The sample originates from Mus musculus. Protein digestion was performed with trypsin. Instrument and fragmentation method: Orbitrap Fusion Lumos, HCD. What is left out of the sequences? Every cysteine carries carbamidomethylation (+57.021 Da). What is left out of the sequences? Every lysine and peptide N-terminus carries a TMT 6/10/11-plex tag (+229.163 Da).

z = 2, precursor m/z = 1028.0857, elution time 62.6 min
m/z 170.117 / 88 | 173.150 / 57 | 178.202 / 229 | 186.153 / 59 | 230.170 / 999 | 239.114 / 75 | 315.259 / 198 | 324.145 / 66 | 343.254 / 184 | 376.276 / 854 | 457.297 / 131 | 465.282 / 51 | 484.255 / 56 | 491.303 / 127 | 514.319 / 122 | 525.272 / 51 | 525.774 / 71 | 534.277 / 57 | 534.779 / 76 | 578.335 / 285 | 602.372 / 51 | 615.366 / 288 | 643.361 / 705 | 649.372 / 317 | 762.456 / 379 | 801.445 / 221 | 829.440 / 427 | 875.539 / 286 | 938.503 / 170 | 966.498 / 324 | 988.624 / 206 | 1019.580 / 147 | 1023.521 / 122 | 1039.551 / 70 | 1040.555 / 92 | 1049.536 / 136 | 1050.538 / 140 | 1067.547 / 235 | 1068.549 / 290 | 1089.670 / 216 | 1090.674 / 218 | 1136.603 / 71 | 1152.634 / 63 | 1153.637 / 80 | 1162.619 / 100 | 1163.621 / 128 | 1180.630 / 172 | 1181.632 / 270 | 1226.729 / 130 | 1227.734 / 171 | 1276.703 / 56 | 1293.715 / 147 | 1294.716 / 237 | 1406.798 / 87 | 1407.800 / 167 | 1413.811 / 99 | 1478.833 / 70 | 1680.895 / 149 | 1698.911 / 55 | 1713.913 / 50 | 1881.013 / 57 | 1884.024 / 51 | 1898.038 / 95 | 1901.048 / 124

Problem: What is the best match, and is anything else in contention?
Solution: INGEWHTIILASDK (almost certain)

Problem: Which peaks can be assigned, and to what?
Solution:
* 376.276 = y1
* 491.303 = y2
* 578.335 = y3
* 649.372 = y4
* 762.456 = y5
* 875.539 = y6
* 988.624 = y7
* 1089.670 = y8
* 1226.729 = y9
* 343.254 = b1
* 457.297 = b2
* 514.319 = b3
* 643.361 = b4
* 829.440 = b5
* 966.498 = b6
* 1067.547 = b7
* 534.277 = b7(2+)
* 1180.630 = b8
* 1293.715 = b9
* 1406.798 = b10
* 1049.536 = b7-18
* 525.272 = b7-18(2+)
* 1162.619 = b8-18
* 315.259 = a1
* 615.366 = a4
* 801.445 = a5
* 938.503 = a6
* 1039.551 = a7
* 1152.634 = a8
* 1019.580 = p-17(2+)
* 239.114 = internal-HT
* 324.145 = internal-WH
* 465.282 = internal-HTII
* 230.170 = cleaved tag
* 534.779 = b7(2+) 13C
* 1050.538 = b7-18 13C
* 1068.549 = b7 13C
* 1090.674 = y8 13C
* 1153.637 = a8 13C
* 1163.621 = b8-18 13C
* 1227.734 = y9 13C